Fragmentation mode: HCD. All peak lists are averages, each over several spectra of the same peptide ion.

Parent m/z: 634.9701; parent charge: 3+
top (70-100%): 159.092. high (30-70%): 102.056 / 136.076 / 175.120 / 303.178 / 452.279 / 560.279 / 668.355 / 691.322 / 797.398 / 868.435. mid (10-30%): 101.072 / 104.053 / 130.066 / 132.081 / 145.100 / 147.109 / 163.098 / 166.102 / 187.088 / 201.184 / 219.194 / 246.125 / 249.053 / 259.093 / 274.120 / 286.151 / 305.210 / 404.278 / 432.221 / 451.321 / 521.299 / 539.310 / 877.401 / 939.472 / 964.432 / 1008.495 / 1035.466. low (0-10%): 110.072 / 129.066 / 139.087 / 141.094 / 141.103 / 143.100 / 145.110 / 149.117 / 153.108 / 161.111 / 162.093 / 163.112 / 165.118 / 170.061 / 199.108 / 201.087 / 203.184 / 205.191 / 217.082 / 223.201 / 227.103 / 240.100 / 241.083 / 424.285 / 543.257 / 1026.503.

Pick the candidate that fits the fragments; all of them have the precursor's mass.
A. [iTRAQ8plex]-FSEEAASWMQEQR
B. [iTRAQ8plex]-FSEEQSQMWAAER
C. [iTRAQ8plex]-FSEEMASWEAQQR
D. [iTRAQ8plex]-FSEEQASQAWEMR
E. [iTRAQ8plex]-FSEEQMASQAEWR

A
b and y ions matched in the spectrum: 15 for A, 5 for B, 6 for C, 5 for D and 5 for E.

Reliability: very strong, 99%
Matched peaks:
101.072  Q immonium
102.056  E immonium
104.053  M immonium
159.092  W immonium
175.120  y1
201.087  internal EA
217.082  internal SE
241.083  internal EE-H2O
246.125  internal SW-CO
259.093  internal EE
274.120  internal SW
286.151  y2-NH3
303.178  y2
305.210  tag ion
424.285  a1
432.221  y3
452.279  b1
521.299  b2-H2O
539.310  b2
543.257  y4-NH3
560.279  y4
668.355  b3
691.322  y5
797.398  b4
868.435  b5
877.401  y6
939.472  b6
964.432  y7
1008.495  b7-H2O
1026.503  b7
1035.466  y8